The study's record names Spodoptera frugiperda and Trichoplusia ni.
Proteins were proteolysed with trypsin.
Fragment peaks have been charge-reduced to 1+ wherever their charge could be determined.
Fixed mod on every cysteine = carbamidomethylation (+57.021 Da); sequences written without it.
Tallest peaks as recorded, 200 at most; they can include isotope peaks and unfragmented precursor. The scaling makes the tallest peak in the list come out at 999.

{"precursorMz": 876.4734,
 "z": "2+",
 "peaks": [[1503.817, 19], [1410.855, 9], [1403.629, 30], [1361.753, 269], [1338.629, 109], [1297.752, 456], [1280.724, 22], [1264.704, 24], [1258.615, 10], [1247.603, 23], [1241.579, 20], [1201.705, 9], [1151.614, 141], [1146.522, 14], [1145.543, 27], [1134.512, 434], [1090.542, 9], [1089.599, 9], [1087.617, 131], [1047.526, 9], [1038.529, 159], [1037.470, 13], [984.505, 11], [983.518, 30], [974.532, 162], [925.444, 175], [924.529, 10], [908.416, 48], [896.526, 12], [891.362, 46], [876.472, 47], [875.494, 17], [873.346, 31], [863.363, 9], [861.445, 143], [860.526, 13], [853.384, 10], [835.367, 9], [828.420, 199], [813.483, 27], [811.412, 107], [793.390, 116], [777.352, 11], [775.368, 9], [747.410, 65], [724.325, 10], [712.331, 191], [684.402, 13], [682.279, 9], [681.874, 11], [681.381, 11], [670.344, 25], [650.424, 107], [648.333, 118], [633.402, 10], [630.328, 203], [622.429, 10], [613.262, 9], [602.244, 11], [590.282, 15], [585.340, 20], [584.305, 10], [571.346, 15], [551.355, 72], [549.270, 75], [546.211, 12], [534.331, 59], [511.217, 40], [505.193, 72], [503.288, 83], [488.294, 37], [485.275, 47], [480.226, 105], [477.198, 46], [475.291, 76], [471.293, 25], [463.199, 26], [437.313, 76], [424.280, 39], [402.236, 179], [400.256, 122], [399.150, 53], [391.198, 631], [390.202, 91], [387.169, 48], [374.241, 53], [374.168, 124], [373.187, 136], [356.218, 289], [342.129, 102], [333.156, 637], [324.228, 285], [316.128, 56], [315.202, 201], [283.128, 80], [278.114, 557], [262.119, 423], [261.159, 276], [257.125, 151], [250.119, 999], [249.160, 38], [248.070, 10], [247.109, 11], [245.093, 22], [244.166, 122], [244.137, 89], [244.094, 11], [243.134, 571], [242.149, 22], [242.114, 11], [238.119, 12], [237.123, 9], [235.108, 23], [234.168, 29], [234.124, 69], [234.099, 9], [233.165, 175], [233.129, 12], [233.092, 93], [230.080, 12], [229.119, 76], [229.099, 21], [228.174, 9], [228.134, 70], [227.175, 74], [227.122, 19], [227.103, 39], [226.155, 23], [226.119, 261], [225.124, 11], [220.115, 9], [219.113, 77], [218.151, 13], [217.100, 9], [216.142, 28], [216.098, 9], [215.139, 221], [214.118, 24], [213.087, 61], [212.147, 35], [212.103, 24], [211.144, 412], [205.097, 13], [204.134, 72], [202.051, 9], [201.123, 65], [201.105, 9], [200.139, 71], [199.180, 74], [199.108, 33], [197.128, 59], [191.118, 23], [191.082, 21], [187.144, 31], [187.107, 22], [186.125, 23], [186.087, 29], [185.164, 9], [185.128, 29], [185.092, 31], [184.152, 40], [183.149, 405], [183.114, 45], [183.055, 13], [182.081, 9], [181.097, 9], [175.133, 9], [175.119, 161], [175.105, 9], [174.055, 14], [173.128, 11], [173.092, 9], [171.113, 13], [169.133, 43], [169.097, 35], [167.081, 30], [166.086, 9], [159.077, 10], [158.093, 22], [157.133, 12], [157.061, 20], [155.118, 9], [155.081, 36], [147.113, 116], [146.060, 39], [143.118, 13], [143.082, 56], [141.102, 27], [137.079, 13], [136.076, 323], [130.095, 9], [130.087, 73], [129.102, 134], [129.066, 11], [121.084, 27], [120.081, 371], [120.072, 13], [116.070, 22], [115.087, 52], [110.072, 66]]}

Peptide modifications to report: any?
Yes. Modification(s): oxidation on M11.

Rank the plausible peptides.
NYLPILLNVYM[Oxidation]SPAK, 0.99

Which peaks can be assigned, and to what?
147.11  y1+
218.15  y2+
315.20  y3+
402.24  y4+
549.27  y5+
712.33  y6+
925.44  y8+
1038.53  y9+
1151.61  y10+
1264.70  y11+
1361.75  y12+
681.38  y12++
278.11  b2+
391.20  b3+
129.10  y1-H2O+
130.09  y1-NH3+
200.14  y2-H2O+
201.12  y2-NH3+
485.28  y5-CH4SO+
648.33  y6-CH4SO+
793.39  y7-H2O+
861.45  y8-CH4SO+
908.42  y8-NH3+
974.53  y9-CH4SO+
1087.62  y10-CH4SO+
1297.75  y12-CH4SO+
373.19  b3-H2O+
374.17  b3-NH3+
584.31  b5-NH3+
250.12  a2+
876.47  p++
324.23  LPI internal
437.31  LPIL internal
551.36  PILLN internal
650.42  PILLNV internal
136.08  immonium Y
137.08  immonium Y isotope

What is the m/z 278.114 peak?
That's b2+ at m/z 278.114, in other words the first 2 residues (NY), charge 1+.

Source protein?
RRP12-like protein (LOC118274901, A0A9R0EWI9, Spodoptera frugiperda), residues 710 to 724 (not unique: other genes encoding it, 1).